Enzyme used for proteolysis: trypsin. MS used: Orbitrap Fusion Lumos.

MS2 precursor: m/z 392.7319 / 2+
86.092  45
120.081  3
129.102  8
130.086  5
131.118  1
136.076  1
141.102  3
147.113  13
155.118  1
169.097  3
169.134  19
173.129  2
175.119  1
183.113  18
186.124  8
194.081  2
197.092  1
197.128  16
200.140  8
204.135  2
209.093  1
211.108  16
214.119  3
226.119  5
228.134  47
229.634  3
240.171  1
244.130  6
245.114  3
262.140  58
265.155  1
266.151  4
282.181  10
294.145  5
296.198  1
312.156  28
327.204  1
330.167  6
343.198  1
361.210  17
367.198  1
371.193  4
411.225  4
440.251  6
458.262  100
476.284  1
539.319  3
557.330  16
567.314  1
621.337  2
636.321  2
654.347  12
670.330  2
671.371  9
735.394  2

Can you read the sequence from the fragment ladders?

With a charge of 2+, the precursor at m/z 392.7319 amounts to 783.449 Da as a neutral molecule.

Here is the y series, read from the C-terminus and starting from water plus a proton (19.018):
y1 147.113: +128.095 = K
y2 262.140: +115.027 = D
y3 361.210: +99.070 = V
y4 458.262: +97.052 = P
y5 557.330: +99.068 = V
y6 671.371: +114.041 = N
Intact peptide (MH+) less the final y ion: 113.09 = L/I

Stepping through the b ions from the N-terminus, beginning from a proton (1.007):
b2 228.134: +227.127 = a gap that could be A + R, or L/I + N, or Q + V
b3 327.204: +99.070 = V

The match is the peptide LNVPVDK. Its calculated mass is 783.449 Da. These steps cannot tell L from I.

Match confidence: confident
Identified fragments:
- y1-H2O, 129.102
- y1-NH3, 130.086
- y1, 147.113
- internal-VP-CO, 169.134
- internal-NV-CO, 186.124
- internal-VP, 197.128
- a2, 200.140
- b2-NH3, 211.108
- internal-NV, 214.119
- b2, 228.134
- y4^2, 229.634
- y2-H2O, 244.130
- y2-NH3, 245.114
- y2, 262.140
- internal-VPV, 296.198
- internal-PVD, 312.156
- b3, 327.204
- y3-H2O, 343.198
- y3, 361.210
- internal-VPVD, 411.225
- y4-H2O, 440.251
- y4, 458.262
- y5-H2O, 539.319
- y5, 557.330
- y6-NH3, 654.347
- y6, 671.371